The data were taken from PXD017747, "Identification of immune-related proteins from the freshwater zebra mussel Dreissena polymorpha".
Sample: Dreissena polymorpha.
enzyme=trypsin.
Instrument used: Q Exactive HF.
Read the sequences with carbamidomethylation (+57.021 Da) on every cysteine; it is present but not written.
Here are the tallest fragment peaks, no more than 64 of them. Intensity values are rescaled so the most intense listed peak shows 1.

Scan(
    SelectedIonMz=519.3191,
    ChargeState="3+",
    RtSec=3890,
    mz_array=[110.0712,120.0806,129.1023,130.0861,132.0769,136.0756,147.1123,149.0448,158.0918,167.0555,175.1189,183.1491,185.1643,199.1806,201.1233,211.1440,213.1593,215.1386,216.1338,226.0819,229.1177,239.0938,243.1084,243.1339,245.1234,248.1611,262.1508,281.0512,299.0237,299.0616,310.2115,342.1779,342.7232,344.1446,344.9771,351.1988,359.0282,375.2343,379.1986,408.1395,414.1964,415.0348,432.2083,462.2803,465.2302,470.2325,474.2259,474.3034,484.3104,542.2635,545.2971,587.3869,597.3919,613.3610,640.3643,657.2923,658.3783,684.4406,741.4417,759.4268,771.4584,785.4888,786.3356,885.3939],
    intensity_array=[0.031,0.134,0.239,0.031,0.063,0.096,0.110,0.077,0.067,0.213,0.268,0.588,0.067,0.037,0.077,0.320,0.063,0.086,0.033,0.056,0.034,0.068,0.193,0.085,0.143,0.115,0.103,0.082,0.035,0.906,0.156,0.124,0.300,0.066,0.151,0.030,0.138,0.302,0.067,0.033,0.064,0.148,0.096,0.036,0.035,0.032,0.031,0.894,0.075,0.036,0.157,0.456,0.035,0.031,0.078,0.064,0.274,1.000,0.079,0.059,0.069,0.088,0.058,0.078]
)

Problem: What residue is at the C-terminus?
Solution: The residue is arginine (R).

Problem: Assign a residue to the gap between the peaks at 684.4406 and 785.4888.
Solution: The gap comes to 101.0482. The residue that fits is threonine (T), residue mass 101.0477.

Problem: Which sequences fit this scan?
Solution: SSKELLLTPIVISR (near certain)

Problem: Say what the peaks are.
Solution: y1 = 175.12, y2 = 262.15, y3 = 375.23, y4 = 474.30, y5 = 587.39, y6 = 684.44, y6++ = 342.72, y7 = 785.49, b4 = 432.21, b5 = 545.30, b6 = 658.38, b7 = 771.46, y1-NH3 = 158.09, y2-NH3 = 245.12, b4-H2O = 414.20, b6-H2O = 640.36, int PI-CO = 183.15, int IV-CO = 185.16, int IS = 201.12, int PI = 211.14, int IV = 213.16, int LT = 215.14, int SK = 216.13, int EL = 243.13, int PIV = 310.21, int KELL = 484.31
Probable second peptide in the scan: NQVQTVVEDYMTK [z=3] - y1 = 147.11, b2 = 243.11, y2 = 248.16, b3 = 342.18, y3 = 379.20, b4 = 470.23, y4 = 542.26, y5 = 657.29, y6 = 786.34